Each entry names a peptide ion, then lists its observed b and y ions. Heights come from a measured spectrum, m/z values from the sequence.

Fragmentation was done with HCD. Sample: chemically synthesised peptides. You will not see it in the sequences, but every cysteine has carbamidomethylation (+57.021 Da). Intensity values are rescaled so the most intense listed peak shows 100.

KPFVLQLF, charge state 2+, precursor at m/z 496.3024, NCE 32
166.086 100 y1
226.155 9 b2
279.170 30 y2
293.192 4 b5++
357.221 4 b6++
373.223 8 b3
472.292 48 b4
585.376 66 b5
713.434 100 b6
826.519 44 b7

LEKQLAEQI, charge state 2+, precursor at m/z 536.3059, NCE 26
132.102 32 y1
243.134 100 b2
260.160 56 y2
342.208 4 b6++
371.229 5 b3
389.203 16 y3
406.729 27 b7++
415.243 49 y7++
460.240 19 y4
470.759 72 b8++
479.764 3 y8++
499.287 21 b4
573.324 6 y5
612.372 53 b5
683.409 51 b6
701.383 7 y6
812.451 86 b7
829.478 71 y7
940.510 40 b8
958.520 21 y8

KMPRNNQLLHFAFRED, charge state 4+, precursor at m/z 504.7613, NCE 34
134.045 6 y1
260.143 4 b2
392.685 3 y6++
411.561 3 b10+++
419.188 4 y3
435.224 7 b7++
461.214 34 y7++
484.263 4 b12+++
491.766 10 b8++
517.756 4 y8++
548.308 14 b9++
553.950 1 y13+++
566.257 21 y4
574.298 2 y9++
586.301 100 y14+++
616.838 7 b10++
627.340 1 b5
629.981 43 y15+++
637.294 47 y5
784.362 42 y6
921.421 14 y7
1034.505 3 y8
1095.609 2 b9

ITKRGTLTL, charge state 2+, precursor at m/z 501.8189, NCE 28
132.102 26 y1
215.139 44 b2
233.150 78 y2
329.206 5 b6++
346.234 2 y3
385.748 18 b7++
394.753 17 y7++
436.272 98 b8++
445.277 100 y8++
499.335 7 b4
556.357 10 b5
657.404 43 b6
660.404 11 y6
770.488 81 b7
788.499 38 y7
871.536 18 b8
889.547 47 y8

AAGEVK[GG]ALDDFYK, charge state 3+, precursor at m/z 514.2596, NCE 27
143.081 96 b2
147.113 24 y1
200.103 14 b3
310.176 33 y2
329.146 27 b4
335.680 6 b6++
344.153 3 y5++
371.198 4 b7++
400.695 9 y6++
428.214 15 b5
436.213 2 y7++
457.245 27 y3
557.282 74 y8++
572.271 37 y4
606.817 80 y9++
670.352 13 b6
671.338 24 y10++
687.298 100 y5
699.849 81 y11++
735.367 40 y12++
741.389 17 b7
800.383 58 y6
854.473 1 b8
871.420 91 y7
1113.557 21 y8
1212.626 5 y9

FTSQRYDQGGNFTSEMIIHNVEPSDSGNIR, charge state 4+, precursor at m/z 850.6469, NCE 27
175.119 6 y1
249.123 19 b2
423.209 45 y8++
546.299 29 y5
570.757 5 b10++
627.779 10 b11++
661.326 8 y6
662.816 23 y12++
701.313 30 b12++
719.358 9 y13++
748.358 17 y7
751.837 12 b13++
775.900 9 y14++
783.378 9 b6
809.378 4 b21+++
841.420 6 y15++
845.411 100 y8
852.392 4 b22+++
898.405 22 b7
905.941 14 y16++
949.457 51 y17++
974.454 28 y9
999.981 56 y18++
1026.464 16 b8
1051.155 16 y28+++
1073.522 37 y10
1083.485 12 b9
1084.837 14 y29+++
1130.537 7 y20++
1140.507 15 b10
1159.047 7 y21++
1164.029 6 b20++
1187.565 25 y11
1254.550 22 b11
1278.085 9 b22++
1324.624 13 y12
1326.611 5 b23++
1401.618 4 b12

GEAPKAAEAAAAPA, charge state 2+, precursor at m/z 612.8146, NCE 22
187.108 100 y2
258.145 8 y3
448.727 11 b10++
484.246 26 b11++
519.764 13 b12++
568.291 2 b13++
825.410 1 b9
896.447 3 b10
967.484 8 b11
1038.521 72 b12

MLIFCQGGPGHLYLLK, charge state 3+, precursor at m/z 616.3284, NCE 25
147.113 6 y1
245.132 58 b2
260.197 5 y2
358.216 12 b3
373.281 4 y3
470.784 2 y8++
527.806 3 y10++
536.344 4 y4
591.835 6 y11++
649.428 2 y5
671.850 35 y12++
745.385 89 y13++
786.487 1 y6
801.927 100 y14++
858.469 22 y15++
940.561 4 y8
997.583 3 y9
1054.604 7 y10
1182.663 3 y11
1342.694 1 y12

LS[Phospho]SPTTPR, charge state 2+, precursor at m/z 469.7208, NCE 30
175.119 5 y1
272.172 17 y2
281.090 11 b2
286.164 72 y5++
329.680 5 y6++
373.219 12 y3
474.267 24 y4
571.320 100 y5
658.352 44 y6
825.350 10 y7

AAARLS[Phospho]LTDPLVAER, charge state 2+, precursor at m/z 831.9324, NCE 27
175.119 10 y1
370.220 3 b4
375.199 8 y3
474.267 3 y4
483.304 3 b5
650.302 4 b6
684.404 100 y6
763.386 5 b7
799.431 15 y7
864.434 3 b8
900.479 11 y8
979.461 52 b9
1013.563 14 y9
1180.561 3 y10
1288.666 4 b12

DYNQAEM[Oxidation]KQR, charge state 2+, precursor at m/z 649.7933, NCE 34
175.119 95 y1
279.098 52 b2
303.178 43 y2
389.697 10 y6++
393.140 34 b3
431.272 21 y3
453.727 20 y7++
510.748 100 y8++
521.199 20 b4
578.308 23 y4
592.280 46 y9++
707.350 61 y5
778.388 97 y6
906.446 39 y7
1020.489 31 y8

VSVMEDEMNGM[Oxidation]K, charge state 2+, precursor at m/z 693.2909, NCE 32
147.113 13 y1
187.108 86 b2
286.176 32 b3
294.148 11 y2
351.170 30 y3
417.217 3 b4
465.213 33 y4
550.706 13 y9++
596.253 26 y5
661.286 24 b6
725.296 29 y6
840.323 67 y7
969.365 96 y8
1100.406 100 y9
1199.474 20 y10
1286.506 18 y11